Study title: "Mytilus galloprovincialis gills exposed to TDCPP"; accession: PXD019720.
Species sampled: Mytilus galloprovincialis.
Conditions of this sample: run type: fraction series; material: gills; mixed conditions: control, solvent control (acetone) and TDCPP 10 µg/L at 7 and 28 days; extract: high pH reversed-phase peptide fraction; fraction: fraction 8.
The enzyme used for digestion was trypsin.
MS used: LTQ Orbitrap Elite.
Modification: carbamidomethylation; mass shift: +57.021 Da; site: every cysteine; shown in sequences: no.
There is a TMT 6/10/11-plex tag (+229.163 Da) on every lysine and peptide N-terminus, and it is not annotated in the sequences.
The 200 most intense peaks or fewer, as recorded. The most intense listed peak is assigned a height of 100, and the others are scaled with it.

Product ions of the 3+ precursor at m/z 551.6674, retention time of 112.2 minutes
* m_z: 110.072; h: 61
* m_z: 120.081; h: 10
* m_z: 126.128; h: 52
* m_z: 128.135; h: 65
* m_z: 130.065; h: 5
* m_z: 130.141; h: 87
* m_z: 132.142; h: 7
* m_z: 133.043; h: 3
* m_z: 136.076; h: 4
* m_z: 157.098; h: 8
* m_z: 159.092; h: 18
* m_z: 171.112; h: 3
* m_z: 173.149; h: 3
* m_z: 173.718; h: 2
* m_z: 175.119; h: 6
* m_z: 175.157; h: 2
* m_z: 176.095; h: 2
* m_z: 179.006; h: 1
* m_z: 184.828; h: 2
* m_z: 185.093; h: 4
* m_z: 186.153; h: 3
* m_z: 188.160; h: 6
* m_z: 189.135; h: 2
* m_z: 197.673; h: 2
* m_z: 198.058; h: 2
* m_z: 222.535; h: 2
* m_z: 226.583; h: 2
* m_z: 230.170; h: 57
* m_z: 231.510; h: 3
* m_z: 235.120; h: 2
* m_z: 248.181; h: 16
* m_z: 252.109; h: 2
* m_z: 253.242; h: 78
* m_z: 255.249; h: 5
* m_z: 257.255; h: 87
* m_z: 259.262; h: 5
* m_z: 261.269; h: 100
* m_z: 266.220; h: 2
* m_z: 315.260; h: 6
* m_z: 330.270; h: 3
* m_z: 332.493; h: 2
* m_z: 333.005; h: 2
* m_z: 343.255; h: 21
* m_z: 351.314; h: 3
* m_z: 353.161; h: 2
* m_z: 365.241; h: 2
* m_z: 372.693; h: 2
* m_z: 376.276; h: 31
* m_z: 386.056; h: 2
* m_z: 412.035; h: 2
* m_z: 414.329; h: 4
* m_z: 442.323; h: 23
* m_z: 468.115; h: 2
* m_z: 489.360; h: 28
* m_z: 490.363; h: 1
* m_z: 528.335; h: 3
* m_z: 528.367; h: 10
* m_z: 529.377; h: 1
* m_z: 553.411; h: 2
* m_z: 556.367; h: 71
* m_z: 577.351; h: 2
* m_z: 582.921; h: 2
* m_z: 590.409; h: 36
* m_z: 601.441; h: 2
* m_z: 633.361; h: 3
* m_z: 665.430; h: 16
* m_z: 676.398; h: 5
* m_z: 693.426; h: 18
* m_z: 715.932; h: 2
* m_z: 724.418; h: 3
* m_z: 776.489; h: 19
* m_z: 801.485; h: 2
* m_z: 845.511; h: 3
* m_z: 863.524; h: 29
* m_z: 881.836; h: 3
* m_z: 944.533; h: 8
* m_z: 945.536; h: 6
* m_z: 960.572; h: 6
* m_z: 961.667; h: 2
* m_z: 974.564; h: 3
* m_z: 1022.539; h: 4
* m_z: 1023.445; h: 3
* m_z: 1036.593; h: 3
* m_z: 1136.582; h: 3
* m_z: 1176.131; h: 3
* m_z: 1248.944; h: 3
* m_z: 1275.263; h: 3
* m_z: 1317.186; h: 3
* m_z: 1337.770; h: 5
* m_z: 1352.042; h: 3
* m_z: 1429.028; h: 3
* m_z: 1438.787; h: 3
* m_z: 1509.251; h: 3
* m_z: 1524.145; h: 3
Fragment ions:
* 376.28 = y1 +K
* 489.36 = y2 +L
* 590.41 = y3 +T
* 776.49 = y4 +W
* 863.52 = y5 +S
* 960.57 = y6 +P
* 343.26 = b1 +L
* 442.32 = b2 +V
* 556.37 = b3 +N
* 693.43 = b4 +H
* 845.51 = y5-H2O
* 676.40 = b4-NH3
* 315.26 = a1
* 414.33 = a2
* 528.37 = a3
* 665.43 = a4
* 157.10 = internal-PS-CO
* 185.09 = internal-PS
* 235.12 = internal-HP
* 252.11 = internal-NH
* 110.07 = immonium H
* 159.09 = immonium W
* 230.17 = whole tag
* 126.13 = reporter
* 128.14 = reporter
* 130.14 = reporter
* 490.36 = y2 iso1
First choice: LVNHPSWTLK
Estimated confidence: 0.99
Theoretical neutral mass: 1651.9816 Da
Backbone bonds with an ion: 9 of 9
Source protein: Dynein heavy chain, axonemal (MGAL_10B002493, A0A8B6FN07)
Protein positions: 1573-1582
Organism: Mytilus galloprovincialis